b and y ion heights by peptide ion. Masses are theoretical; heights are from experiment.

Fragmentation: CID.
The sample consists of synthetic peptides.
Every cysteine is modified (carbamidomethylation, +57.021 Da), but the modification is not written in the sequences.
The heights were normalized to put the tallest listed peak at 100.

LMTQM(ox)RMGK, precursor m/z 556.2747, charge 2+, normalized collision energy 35
998.458 4 "y8";
965.437 21 "b8";
908.415 16 "b7";
867.418 48 "y7";
777.375 9 "b6";
766.370 17 "y6";
638.311 21 "y5";
621.273 6 "b5";
499.733 69 "y8++";
491.276 32 "y4";
483.222 18 "b8++";
474.238 16 "b4";
454.711 5 "b7++";
434.212 100 "y7++";
389.191 7 "b6++";
346.180 9 "b3";
335.175 8 "y3";
319.659 2 "y5++";
246.142 5 "y4++";
245.132 13 "b2";
204.134 6 "y2"

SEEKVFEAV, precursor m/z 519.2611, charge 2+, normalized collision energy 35
950.483 1 "y8";
920.436 66 "b8";
849.399 52 "b7";
821.440 59 "y7";
720.356 29 "b6";
692.398 11 "y6";
573.288 18 "b5";
564.303 5 "y5";
474.219 7 "b4";
465.234 15 "y4";
460.722 100 "b8++";
425.203 5 "b7++";
411.224 1 "y7++";
360.682 1 "b6++";
346.703 1 "y6++";
346.124 6 "b3";
318.166 11 "y3";
287.148 1 "b5++";
217.082 25 "b2";
189.123 27 "y2"

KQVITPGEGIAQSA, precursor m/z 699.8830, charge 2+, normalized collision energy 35
1270.664 1 "y13";
1222.679 3 "b12";
1142.605 2 "y12";
1094.620 15 "b11";
1043.537 7 "y11";
1023.583 23 "b10";
930.453 63 "y10";
910.499 3 "b9";
853.478 10 "b8";
829.405 100 "y9";
732.352 2 "y8";
724.435 1 "b7";
675.331 1 "y7";
667.414 2 "b6";
655.359 33 "b13++";
611.843 21 "b12++";
570.361 82 "b5";
547.814 3 "b11++";
546.288 6 "y6";
512.295 3 "b10++";
489.267 1 "y5";
469.313 50 "b4";
427.243 1 "b8++";
376.183 3 "y4";
356.229 4 "b3";
305.146 3 "y3";
257.161 1 "b2"

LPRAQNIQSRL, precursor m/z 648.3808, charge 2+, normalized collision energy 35
1182.670 1 "y10";
1085.617 1 "y9";
1008.559 1 "b9";
929.516 6 "y8";
921.526 3 "b8";
858.479 1 "y7";
793.468 3 "b7";
730.421 2 "y6";
680.384 2 "b6";
616.378 4 "y5";
591.839 100 "y10++";
582.833 14 "b10++";
566.341 2 "b5";
543.312 8 "y9++";
504.783 4 "b9++";
503.294 3 "y4";
465.262 1 "y8++";
461.267 1 "b8++";
438.282 1 "b4";
397.238 1 "b7++";
375.235 1 "y3";
367.245 2 "b3";
288.203 1 "y2";
211.144 1 "b2"

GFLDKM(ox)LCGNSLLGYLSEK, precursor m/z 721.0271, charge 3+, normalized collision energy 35
1352.634 1 "b12";
1340.651 1 "y12";
1180.621 2 "y11";
1152.518 5 "b10";
1123.599 4 "y10";
1052.526 1 "y18++";
1038.475 9 "b9";
1009.556 7 "y9";
1007.984 4 "b18++";
981.453 17 "b8";
922.524 24 "y8";
922.450 24 "y16++";
899.947 9 "b16++";
864.937 2 "y15++";
843.405 100 "b15++";
821.423 9 "b7";
809.440 58 "y7";
761.873 11 "b14++";
733.363 10 "b13++";
708.339 5 "b6";
696.356 78 "y6";
676.820 40 "b12++";
670.829 10 "y12++";
639.335 11 "y5";
620.278 25 "b11++";
590.814 4 "y11++";
576.762 14 "b10++";
562.303 8 "y10++";
561.303 2 "b5";
519.741 5 "b9++";
505.282 3 "y9++";
491.230 4 "b8++";
476.271 18 "y4";
461.766 1 "y8++";
433.208 2 "b4";
411.215 1 "b7++";
405.224 2 "y7++";
363.187 11 "y3";
354.673 1 "b6++";
348.682 1 "y6++";
320.171 1 "y5++";
318.181 2 "b3";
276.155 2 "y2";
205.097 1 "b2"

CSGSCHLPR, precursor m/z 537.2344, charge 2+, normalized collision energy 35
913.431 4 "y8";
899.350 8 "b8";
826.399 39 "y7";
802.297 75 "b7";
769.377 17 "y6";
689.213 32 "b6";
682.345 41 "y5";
552.154 3 "b5";
522.315 66 "y4";
457.219 23 "y8++";
413.703 44 "y7++";
392.123 12 "b4";
385.256 49 "y3";
385.192 49 "y6++";
345.110 14 "b6++";
341.676 9 "y5++";
305.091 10 "b3";
272.172 100 "y2";
248.070 12 "b2";
175.119 15 "y1"

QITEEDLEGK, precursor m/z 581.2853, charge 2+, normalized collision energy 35
1033.505 14 "y9";
1015.458 4 "b9";
958.436 4 "b8";
920.421 67 "y8";
829.394 2 "b7";
819.373 35 "y7";
716.310 4 "b6";
690.330 69 "y6";
601.283 4 "b5";
561.288 45 "y5";
517.256 9 "y9++";
472.240 4 "b4";
460.714 100 "y8++";
446.261 16 "y4";
410.190 4 "y7++";
343.198 4 "b3";
333.177 20 "y3";
281.148 1 "y5++";
242.150 12 "b2";
204.134 25 "y2"

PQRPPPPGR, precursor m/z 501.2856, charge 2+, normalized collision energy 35
827.452 11 "b8";
776.453 1 "y7";
770.431 1 "b7";
673.378 2 "b6";
620.352 100 "y6";
576.325 1 "b5";
523.299 3 "y5";
479.272 3 "b4";
452.759 2 "y8++";
426.246 4 "y4";
414.230 1 "b8++";
388.730 7 "y7++";
385.719 1 "b7++";
382.220 49 "b3";
337.193 5 "b6++";
329.193 1 "y3";
310.679 1 "y6++";
288.666 1 "b5++";
262.153 1 "y5++";
240.140 1 "b4++";
232.140 1 "y2";
226.119 7 "b2";
213.627 1 "y4++";
175.119 4 "y1"

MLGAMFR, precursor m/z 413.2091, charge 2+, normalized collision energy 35
694.370 11 "y6";
651.299 1 "b6";
581.286 100 "y5";
524.265 3 "y4";
504.231 1 "b5";
453.228 8 "y3";
373.190 5 "b4";
347.689 2 "y6++";
322.187 3 "y2";
302.153 2 "b3";
245.132 38 "b2";
175.119 1 "y1"

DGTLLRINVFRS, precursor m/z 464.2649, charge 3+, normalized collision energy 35
883.500 1 "b8";
769.457 1 "b7";
735.415 4 "y6";
656.373 2 "b6";
643.372 12 "b11++";
638.380 2 "y11++";
622.331 7 "y5";
609.870 20 "y10++";
565.322 1 "b10++";
559.346 67 "y9++";
508.288 9 "y4";
502.804 100 "y8++";
500.271 4 "b5";
491.788 7 "b9++";
446.262 32 "y7++";
442.253 4 "b8++";
409.219 17 "y3";
387.187 8 "b4";
385.232 2 "b7++";
368.211 3 "y6++";
328.690 2 "b6++";
311.669 3 "y5++";
274.103 14 "b3";
262.151 1 "y2";
254.648 1 "y4++";
205.113 1 "y3++";
173.056 2 "b2"

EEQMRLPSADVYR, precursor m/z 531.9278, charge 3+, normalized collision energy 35
1076.585 1 "y9";
971.461 1 "b8";
920.484 3 "y8";
884.429 1 "b7";
807.400 77 "y7";
787.377 6 "b6";
732.867 1 "y12++";
710.347 23 "y6";
710.332 23 "b12++";
674.293 2 "b5";
668.346 50 "y11++";
628.801 3 "b11++";
623.315 26 "y5";
604.316 75 "y10++";
579.266 3 "b10++";
552.278 34 "y4";
538.796 100 "y9++";
521.753 11 "b9++";
518.192 2 "b4";
486.234 5 "b8++";
460.745 19 "y8++";
442.718 3 "b7++";
437.251 14 "y3";
404.203 97 "y7++";
394.192 7 "b6++";
387.151 2 "b3";
338.182 13 "y2";
337.650 1 "b5++";
312.161 4 "y5++";
276.642 3 "y4++";
259.092 3 "b2";
219.129 1 "y3++";
175.119 2 "y1"

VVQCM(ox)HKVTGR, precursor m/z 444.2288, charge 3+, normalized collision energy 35
844.446 2 "y7";
771.328 3 "b6";
634.269 2 "b5";
616.305 48 "y10++";
566.771 100 "y9++";
560.352 10 "y5";
502.742 39 "y8++";
499.749 16 "b8++";
450.215 4 "b7++";
432.257 60 "y4";
422.727 52 "y7++";
386.167 11 "b6++";
349.209 6 "y6++";
333.188 2 "y3";
327.203 5 "b3";
199.144 12 "b2";
175.119 6 "y1";
167.098 1 "y3++"

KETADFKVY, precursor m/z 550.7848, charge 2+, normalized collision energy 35
972.467 20 "y8";
919.488 7 "b8";
843.425 19 "y7";
820.420 59 "b7";
742.377 4 "y6";
692.325 19 "b6";
671.340 4 "y5";
556.313 8 "y4";
545.257 8 "b5";
486.737 1 "y8++";
460.248 100 "b8++";
430.230 3 "b4";
422.216 1 "y7++";
410.714 6 "b7++";
409.245 5 "y3";
359.193 3 "b3";
281.150 21 "y2";
278.660 1 "y4++";
258.145 5 "b2";
215.618 1 "b4++";
182.081 8 "y1"